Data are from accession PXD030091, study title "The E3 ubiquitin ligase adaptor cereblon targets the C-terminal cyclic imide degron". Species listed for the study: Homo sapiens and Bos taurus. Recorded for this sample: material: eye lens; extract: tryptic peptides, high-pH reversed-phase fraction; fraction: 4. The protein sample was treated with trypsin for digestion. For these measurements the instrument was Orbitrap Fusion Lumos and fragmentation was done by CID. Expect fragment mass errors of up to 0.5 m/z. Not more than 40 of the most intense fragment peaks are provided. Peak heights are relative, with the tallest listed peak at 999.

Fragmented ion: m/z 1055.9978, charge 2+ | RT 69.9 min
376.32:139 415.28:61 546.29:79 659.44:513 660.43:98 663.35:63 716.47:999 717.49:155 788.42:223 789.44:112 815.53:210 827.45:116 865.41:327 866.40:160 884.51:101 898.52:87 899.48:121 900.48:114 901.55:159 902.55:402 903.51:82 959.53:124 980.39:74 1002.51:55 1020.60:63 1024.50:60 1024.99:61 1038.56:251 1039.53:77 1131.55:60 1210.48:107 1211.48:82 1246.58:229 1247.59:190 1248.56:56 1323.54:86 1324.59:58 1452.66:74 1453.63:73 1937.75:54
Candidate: (tmt)-GQMIEITEDC(cam)SSLQDR - 0.99
Modified residues: a TMT 6/10/11-plex tag on the N-terminus and carbamidomethylation on C10 | Monoisotopic mass: 2109.9874 Da | Matched intensity: 47% | From protein: Gamma-crystallin D (CRYGD, P08209) | Residues: 100-115 | Neutral mass: 2109.981 Da | Residues the ladder does not order: G1-Q2, C10-R16
Peak assignments:
415.28  b2
546.29  b3
659.44  b4
660.43  b4 13C
788.42  b5
789.44  b5 13C
865.41  y7
866.40  y7 13C
884.51  b6-NH3
901.55  b6
980.39  y8
1002.51  b7
1131.55  b8
1210.48  y10
1211.48  y10 13C
1246.58  b9
1247.59  b9 13C
1323.54  y11
1324.59  y11 13C
1452.66  y12
1453.63  y12 13C